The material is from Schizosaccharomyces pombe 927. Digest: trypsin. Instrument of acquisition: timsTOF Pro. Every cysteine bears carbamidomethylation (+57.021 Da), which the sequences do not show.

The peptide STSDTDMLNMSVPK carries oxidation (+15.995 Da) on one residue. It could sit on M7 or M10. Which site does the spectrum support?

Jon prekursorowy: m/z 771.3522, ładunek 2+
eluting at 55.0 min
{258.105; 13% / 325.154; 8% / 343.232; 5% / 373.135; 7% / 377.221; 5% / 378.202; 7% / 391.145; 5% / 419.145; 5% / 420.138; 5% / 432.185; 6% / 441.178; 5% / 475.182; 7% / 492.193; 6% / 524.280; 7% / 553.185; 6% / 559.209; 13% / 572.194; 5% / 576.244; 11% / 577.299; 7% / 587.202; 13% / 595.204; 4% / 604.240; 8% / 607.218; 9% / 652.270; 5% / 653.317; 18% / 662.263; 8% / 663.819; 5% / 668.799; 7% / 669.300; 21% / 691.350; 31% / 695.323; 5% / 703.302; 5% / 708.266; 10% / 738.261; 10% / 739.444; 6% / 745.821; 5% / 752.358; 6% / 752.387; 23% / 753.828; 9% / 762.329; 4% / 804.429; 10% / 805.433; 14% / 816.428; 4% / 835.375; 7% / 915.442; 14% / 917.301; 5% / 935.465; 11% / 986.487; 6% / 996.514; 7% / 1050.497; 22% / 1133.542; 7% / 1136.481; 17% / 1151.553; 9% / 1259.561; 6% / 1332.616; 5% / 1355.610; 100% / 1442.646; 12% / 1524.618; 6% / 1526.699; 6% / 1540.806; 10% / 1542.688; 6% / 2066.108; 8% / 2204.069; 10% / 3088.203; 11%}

The modification is located at M10, i.e. STSDTDMLNM[+15.9949]SVPK. Compatible with y6 at 691.350, b7 at 738.261 and y7 at 804.429: M10. Not compatible: M7.

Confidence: 0.90
Interpreted peaks: 258.105 = b3-H2O | 343.232 = y3 | 373.135 = b4-H2O | 391.145 = b4 | 492.193 = b5 | 577.299 = y5 | 607.218 = b6 | 668.799 = y12-NH3++ | 691.350 = y6 | 738.261 = b7 | 762.329 = parent-H2O++ | 804.429 = y7 | 935.465 = y8 | 1050.497 = y9 | 1133.542 = y10-H2O | 1151.553 = y10
Probable second peptide in the scan: TSPDNNYVEFTEK (2+), giving 653.317 = y5 | 752.387 = y6 | 915.442 = y7 | 1355.610 = y11 | 1442.646 = y12